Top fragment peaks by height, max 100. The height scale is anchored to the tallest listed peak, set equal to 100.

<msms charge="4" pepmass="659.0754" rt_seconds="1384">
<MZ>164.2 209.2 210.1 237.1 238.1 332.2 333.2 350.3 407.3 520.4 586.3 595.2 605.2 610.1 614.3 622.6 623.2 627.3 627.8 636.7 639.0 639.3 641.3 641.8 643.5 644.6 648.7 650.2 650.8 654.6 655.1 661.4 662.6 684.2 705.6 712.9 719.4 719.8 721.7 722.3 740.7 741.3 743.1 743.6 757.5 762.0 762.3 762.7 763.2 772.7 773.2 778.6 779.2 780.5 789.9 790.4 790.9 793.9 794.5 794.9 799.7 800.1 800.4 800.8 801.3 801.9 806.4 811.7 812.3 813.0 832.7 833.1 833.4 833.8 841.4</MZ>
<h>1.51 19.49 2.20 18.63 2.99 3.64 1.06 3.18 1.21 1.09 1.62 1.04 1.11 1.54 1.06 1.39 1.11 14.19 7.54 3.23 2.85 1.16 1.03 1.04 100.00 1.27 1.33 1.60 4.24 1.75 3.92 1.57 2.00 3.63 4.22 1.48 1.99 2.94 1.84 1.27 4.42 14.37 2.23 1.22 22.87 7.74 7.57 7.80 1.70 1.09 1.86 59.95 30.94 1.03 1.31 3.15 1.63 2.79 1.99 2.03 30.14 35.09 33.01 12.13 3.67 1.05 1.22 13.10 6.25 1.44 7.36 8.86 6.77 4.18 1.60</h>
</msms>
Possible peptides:
1. HVIGLQM[+15.9949]GSNRGASQAGM[+15.9949]TGYGRPR | secure, 99%
Molecular formula: C107H177N39O35S2; Theoretical neutral mass: 2632.2711 Da; Matched intensity: 17%; Bond coverage: 5 of 24; Protein: Transgelin (TAGLN, Q01995); Protein's organism: Homo sapiens; Measured neutral mass: 2632.272 Da; Order not shown by the fragments: G4-G12, A13-A16, G17-R25
Peak annotations:
* 800.1 = y23+++
* 209.2 = a2
* 237.1 = b2
* 833.1 = y24+++
* 812.3 = b16++
* 332.2 = b3-H2O
* 684.2 = y13++
* 350.3 = b3

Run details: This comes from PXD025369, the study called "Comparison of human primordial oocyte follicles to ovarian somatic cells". Organism of origin: Homo sapiens. Experimental condition: clinical group: ovarian surgery patients. The protease here was trypsin. Instrument: Orbitrap Eclipse, HCD. Fragment masses are of low resolution, good to about 0.5 m/z.